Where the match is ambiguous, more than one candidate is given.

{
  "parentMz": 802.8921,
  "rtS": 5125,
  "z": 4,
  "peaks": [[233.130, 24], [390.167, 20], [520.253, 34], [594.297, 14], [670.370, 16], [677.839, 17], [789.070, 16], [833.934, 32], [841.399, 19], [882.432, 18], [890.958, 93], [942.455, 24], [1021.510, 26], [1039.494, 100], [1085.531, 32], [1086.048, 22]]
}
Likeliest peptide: KPAPPQGSRPESTVSFNPYEPTGGPWGPDR
Match confidence: tentative
Observed mass: 3207.539 Da
Labelled peaks:
- 841.399: y8
- 942.455: y9
- 1039.494: y10
- 520.253: y10++
- 833.934: b16++
- 890.958: b17++
- 594.297: b17+++
- 1085.531: b20++
- 882.432: b17-NH3++
- 390.167: PYE internal

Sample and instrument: The sample is from Mus musculus. Proteins were subjected to digestion with trypsin. The instrument in this experiment was Orbitrap Exploris 480; ions were fragmented by HCD.